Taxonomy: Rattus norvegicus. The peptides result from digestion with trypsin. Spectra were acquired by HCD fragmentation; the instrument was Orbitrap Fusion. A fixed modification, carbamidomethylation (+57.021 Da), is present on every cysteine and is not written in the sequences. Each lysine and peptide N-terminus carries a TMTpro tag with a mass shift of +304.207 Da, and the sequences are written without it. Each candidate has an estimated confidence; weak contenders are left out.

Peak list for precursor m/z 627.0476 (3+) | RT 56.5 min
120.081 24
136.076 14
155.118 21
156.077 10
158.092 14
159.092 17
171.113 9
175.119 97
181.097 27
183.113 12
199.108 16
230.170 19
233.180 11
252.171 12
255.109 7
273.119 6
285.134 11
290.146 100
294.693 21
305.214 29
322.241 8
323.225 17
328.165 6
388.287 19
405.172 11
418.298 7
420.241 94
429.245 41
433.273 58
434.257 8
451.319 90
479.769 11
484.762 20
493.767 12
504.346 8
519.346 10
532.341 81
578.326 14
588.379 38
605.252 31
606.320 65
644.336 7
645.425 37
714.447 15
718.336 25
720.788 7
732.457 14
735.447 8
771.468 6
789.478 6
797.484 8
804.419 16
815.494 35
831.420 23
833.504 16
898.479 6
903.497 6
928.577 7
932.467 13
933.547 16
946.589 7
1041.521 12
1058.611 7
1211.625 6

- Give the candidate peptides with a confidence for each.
  QVISTLPTFHK [0.99]

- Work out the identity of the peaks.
  m/z 120.081: imm F
m/z 294.693: y(2)++
m/z 305.214: whole tag
m/z 433.273: b(1)
m/z 451.319: y(1)
m/z 504.346: a(2)
m/z 532.341: b(2)
m/z 588.379: y(2)
m/z 645.425: b(3)
m/z 714.447: b(4)-H2O
m/z 732.457: b(4)
m/z 735.447: y(3)
m/z 815.494: b(5)-H2O
m/z 833.504: b(5)
m/z 928.577: b(6)-H2O
m/z 933.547: y(5)
m/z 946.589: b(6)

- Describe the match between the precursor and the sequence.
  Calc. m/z 627.0481, error -0.8 ppm.